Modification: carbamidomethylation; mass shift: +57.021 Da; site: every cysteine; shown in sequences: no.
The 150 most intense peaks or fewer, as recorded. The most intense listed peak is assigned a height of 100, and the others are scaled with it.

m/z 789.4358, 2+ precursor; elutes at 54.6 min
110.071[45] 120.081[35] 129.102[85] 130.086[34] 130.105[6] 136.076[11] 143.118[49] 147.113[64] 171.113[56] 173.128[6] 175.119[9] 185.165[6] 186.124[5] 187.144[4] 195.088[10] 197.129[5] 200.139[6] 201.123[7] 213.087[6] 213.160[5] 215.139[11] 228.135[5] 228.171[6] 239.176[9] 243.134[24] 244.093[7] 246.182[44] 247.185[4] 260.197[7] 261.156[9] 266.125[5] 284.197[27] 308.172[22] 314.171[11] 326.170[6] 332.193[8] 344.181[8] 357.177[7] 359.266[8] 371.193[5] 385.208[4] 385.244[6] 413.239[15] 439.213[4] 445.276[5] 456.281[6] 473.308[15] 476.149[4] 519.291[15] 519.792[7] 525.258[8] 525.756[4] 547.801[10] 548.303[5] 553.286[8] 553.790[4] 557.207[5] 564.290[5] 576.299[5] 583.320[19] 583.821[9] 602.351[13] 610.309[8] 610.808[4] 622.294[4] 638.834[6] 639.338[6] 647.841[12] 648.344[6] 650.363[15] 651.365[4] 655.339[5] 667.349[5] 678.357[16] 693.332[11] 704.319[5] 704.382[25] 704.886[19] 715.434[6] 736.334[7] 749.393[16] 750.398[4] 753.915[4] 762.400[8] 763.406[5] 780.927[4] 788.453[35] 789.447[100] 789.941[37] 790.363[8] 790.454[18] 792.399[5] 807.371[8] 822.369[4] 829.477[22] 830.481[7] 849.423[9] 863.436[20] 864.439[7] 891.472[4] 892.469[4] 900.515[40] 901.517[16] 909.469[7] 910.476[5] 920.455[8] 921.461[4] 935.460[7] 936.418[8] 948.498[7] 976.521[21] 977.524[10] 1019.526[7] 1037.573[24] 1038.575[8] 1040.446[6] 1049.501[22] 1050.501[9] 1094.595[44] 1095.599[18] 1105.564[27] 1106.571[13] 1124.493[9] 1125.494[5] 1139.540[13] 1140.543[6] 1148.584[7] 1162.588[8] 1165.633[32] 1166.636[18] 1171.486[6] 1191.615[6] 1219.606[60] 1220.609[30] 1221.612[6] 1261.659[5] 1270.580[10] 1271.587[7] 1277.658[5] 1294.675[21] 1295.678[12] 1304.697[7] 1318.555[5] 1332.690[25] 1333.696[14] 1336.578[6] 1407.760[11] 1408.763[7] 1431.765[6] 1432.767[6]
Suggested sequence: AVLEAGHANIENIVK
Confidence: very strong
Mods: none | Chemical formula: C69H116N20O22 | Mass error: -0.2 ppm | Share of listed intensity explained: 67% | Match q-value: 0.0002 | Order not shown by the fragments: none
Labelled peaks:
  147.11 y1
  246.18 y2
  359.27 y3
  473.31 y4
  602.35 y5
  715.43 y6
  829.48 y7
  900.52 y8
  1037.57 y9
  519.29 y9++
  1094.60 y10
  547.80 y10++
  1165.63 y11
  583.32 y11++
  1294.68 y12
  647.84 y12++
  1407.76 y13
  704.38 y13++
  753.92 y14++
  171.11 b2
  284.20 b3
  413.24 b4
  678.36 b7
  749.39 b8
  863.44 b9
  976.52 b10
  1105.56 b11
  553.29 b11++
  1219.61 b12
  610.31 b12++
  1332.69 b13
  1431.77 b14
  129.10 y1-H2O
  130.09 y1-NH3
  228.17 y2-H2O
  456.28 y4-NH3
  1277.66 y12-NH3
  638.83 y12-H2O++
  143.12 a2
  385.24 a4
  650.36 a7
  1191.62 a12
  1304.70 a13
  780.93 parent-NH3++
  185.17 int VL-CO
  195.09 int GH
  200.14 int NI-CO
  213.16 int VL
  215.14 int LE-CO
  228.14 int NI
  243.13 int LE
  244.09 int EN
  266.13 int AGH
  314.17 int LEA
  357.18 int NIE
  371.19 int LEAG
  110.07 H immonium
  130.11 y1-H2O isotope
  247.19 y2 isotope
  519.79 y9++ isotope
  548.30 y10++ isotope
  553.79 b11++ isotope
  583.82 y11++ isotope
  610.81 b12++ isotope
  639.34 y12-H2O++ isotope
  648.34 y12++ isotope
  651.37 a7 isotope
  704.89 y13++ isotope
  750.40 b8 isotope
  830.48 y7 isotope
  864.44 b9 isotope
  901.52 y8 isotope
  977.52 b10 isotope
  1038.58 y9 isotope
  1095.60 y10 isotope
  1106.57 b11 isotope
  1166.64 y11 isotope
  1220.61 b12 isotope
  1221.61 b12 2nd isotope
  1295.68 y12 isotope
  1333.70 b13 isotope
  1408.76 y13 isotope
  1432.77 b14 isotope
Looks chimeric with: IGHMGNATEEMFIK (2+, m/z 789.38): y2 260.20, b3 308.17, b4 439.21, y5 667.35, b10 1040.45, y10 1139.54, b11 1171.49, y11 1270.58, b12 1318.56

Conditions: Enzyme used for proteolysis: trypsin. Acquisition details: instrument Orbitrap Exploris 480, fragmentation HCD.